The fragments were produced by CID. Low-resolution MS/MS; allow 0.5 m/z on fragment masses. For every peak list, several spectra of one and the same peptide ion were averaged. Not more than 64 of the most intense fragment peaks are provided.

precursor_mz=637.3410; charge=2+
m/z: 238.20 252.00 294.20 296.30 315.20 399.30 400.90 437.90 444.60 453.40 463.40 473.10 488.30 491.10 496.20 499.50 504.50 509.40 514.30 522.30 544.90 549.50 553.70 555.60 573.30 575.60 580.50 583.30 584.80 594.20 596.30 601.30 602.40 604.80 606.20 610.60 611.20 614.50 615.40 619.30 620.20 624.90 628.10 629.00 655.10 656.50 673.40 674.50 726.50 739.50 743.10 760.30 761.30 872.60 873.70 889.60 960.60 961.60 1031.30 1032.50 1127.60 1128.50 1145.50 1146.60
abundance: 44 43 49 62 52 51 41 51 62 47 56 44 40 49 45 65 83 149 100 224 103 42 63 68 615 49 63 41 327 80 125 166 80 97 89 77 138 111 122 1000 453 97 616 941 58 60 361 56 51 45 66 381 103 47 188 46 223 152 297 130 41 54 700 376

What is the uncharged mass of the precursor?
From (m/z − 1.00728) × 2 we get 1272.667 Da.

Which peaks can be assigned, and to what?
- 315.20: y3 +PAK
- 673.40: y7
- 760.30: y8 +S
- 873.70: y9 +L
- 960.60: y10 +S
- 1031.30: y11 +A
- 1145.50: y12 +N
- 573.30: y12^2+
- 514.30: b5
- 601.30: b6 +S
- 872.60: b9 +PSS
- 1128.50: y12-17
- 296.30: b3-18
- 496.20: b5-18
- 583.30: b6-18
- 628.10: prec-18^2+
- 602.40: b6 isotope
- 674.50: y7 isotope
- 761.30: y8 isotope
- 961.60: y10 isotope
- 1032.50: y11 isotope
- 1146.60: y12 isotope

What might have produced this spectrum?
KNASLSPSSSPAK
Confidence: firm, 99%